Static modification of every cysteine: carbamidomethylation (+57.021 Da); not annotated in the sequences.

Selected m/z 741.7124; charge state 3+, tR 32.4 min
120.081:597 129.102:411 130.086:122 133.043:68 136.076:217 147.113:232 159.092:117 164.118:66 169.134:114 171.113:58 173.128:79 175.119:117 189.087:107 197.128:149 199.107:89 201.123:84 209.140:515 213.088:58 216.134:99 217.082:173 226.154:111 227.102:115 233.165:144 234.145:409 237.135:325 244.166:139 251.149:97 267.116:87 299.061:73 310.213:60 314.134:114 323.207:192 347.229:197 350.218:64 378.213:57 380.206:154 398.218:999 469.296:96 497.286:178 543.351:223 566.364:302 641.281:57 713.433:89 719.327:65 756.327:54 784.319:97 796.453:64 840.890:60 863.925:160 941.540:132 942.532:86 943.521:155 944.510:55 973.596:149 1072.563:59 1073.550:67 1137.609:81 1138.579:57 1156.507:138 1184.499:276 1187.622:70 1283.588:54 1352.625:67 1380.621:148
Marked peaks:
398.218  b3
120.081  immonium F
129.102  y1-H2O
234.145  y2
147.113  y1
543.351  y5
347.229  y3
497.286  b4
863.925  y16 2+
943.521  y9
380.206  b3-H2O
233.165  a2
130.086  y1-NH3
314.134  int. PDT
216.134  y2-H2O
1137.609  y11
350.218  y7 2+
796.453  y8
840.890  b15 2+
310.213  int. PVI
Leading candidate: FLHVPDTFEGHFD[-18.0106]GVPVISK
Assignment confidence: probable
Elemental formula: C106H151N25O28
Mass error: -0.3 ppm
Share of listed intensity explained: 46%
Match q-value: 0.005
Observed mass: 2222.115 Da

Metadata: This one is from Homo sapiens. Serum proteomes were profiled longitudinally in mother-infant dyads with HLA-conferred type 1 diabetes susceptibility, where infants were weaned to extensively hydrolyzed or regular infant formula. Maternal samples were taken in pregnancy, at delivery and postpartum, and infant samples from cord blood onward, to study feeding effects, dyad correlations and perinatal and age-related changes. Sample conditions: material: serum; clinical group: HLA-conferred type 1 diabetes risk. Proteolysis: trypsin. Spectra from Q Exactive HF, fragmentation method HCD.